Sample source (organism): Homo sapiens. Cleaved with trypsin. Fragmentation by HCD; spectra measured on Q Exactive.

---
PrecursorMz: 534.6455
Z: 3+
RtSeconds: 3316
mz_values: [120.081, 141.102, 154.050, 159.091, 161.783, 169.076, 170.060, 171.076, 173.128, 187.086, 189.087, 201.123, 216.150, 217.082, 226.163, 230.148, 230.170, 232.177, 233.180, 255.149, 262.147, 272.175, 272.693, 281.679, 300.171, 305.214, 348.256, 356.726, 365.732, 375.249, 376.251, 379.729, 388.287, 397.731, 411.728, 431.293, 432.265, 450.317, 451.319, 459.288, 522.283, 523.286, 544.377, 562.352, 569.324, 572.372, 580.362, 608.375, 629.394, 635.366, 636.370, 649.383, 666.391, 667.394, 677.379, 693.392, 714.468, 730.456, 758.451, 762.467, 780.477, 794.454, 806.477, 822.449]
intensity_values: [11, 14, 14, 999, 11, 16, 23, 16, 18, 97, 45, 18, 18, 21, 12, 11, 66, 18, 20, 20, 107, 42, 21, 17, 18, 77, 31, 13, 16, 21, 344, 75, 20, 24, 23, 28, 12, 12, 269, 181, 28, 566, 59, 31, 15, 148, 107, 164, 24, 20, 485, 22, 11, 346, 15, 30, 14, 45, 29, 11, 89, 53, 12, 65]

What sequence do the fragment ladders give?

The uncharged mass of the precursor at m/z 534.6455 (3+) is 1600.915 Da.

We read the y series from the C-terminus, starting from water plus a proton (19.018):
y1 451.319: +432.301 = K(+304.21)
y2 580.362: +129.043 = E
y3 667.394: +87.032 = S
y4 780.477: +113.083 = L/I
Interval from the last y ion to the full peptide (MH+): 821.44 = unidentified residues

The b series is read from the N-terminus and starts from a proton (1.007):
b1 376.251: +375.244 = A with the terminal +304.21
b2 523.286: +147.035 = M(+15.99)
b3 636.370: +113.084 = L/I
b4 822.449: +186.079 = W

Sequence matched: [TMTpro]-AM[Oxidation]LWLSEK[TMTpro] (theoretical mass 1600.914 Da). Caveat: nothing in these steps tells L from I.

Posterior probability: 99%
Peak labels: 451.319 = y1; 226.163 = y1++; 580.362 = y2; 667.394 = y3; 780.477 = y4; 376.251 = b1; 523.286 = b2; 636.370 = b3; 822.449 = b4; 562.352 = y2-H2O; 281.679 = y2-H2O++; 649.383 = y3-H2O; 762.467 = y4-H2O; 459.288 = b2-CH4SO; 572.372 = b3-CH4SO; 758.451 = b4-CH4SO; 348.256 = a1; 608.375 = a3; 794.454 = a4; 173.128 = LS-CO internal; 189.087 = SE-CO internal; 201.123 = LS internal; 217.082 = SE internal; 272.175 = LW-CO internal; 300.171 = LW internal; 159.091 = immonium W; 305.214 = cleaved tag